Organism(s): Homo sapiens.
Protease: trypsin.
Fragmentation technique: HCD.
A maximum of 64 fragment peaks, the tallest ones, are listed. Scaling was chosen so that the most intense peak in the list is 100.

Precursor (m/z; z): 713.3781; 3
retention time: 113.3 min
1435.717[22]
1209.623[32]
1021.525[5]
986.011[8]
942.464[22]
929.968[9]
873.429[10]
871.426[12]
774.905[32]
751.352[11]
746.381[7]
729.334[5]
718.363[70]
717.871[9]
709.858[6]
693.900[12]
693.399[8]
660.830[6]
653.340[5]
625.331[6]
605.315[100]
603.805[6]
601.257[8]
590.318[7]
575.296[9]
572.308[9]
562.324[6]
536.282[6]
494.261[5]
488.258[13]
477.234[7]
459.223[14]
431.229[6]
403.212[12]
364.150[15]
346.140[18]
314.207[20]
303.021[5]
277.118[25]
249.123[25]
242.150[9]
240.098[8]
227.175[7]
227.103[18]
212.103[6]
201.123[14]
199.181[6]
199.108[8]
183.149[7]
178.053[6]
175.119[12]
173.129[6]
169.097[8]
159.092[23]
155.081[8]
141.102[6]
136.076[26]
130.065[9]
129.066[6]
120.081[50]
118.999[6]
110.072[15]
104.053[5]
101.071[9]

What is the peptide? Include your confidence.
FESILIPEPGIATEELHSR
Conf.: 0.99
Alternatives: n/a

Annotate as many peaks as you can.
y1 +R = 175.119, y7 = 871.426, y8 +A = 942.464, y11 +PGI = 1209.623, y11²⁺ = 605.315, y13 +PE = 1435.717, y13²⁺ = 718.363, y14²⁺ +I = 774.905, b2 +FE = 277.118, b3 +S = 364.150, b4 +I = 477.234, b5 +L = 590.318, y12-H2O²⁺ = 660.830, b3-H2O = 346.140, b4-H2O = 459.223, b5-H2O = 572.308, a2 = 249.123, a5 = 562.324, internal PG = 155.081, internal SI-CO = 173.129, internal PE-CO = 199.108, internal IL-CO = 199.181, internal SI = 201.123, internal PE = 227.103, internal IL = 227.175, internal GIA = 242.150, internal SIL = 314.207, internal PEPGI = 494.261, immonium H = 110.072, immonium F = 120.081

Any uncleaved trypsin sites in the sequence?
No.

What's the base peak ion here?
The ion at m/z 605.315 is y11²⁺, corresponding to the last 11 residues (PGIATEELHSR), charge 2+.

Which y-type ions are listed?
y1, y7, y8, y11, y13 and y14.

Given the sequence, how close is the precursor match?
The deviation from the calculated m/z of 713.3758 is +3.2 ppm.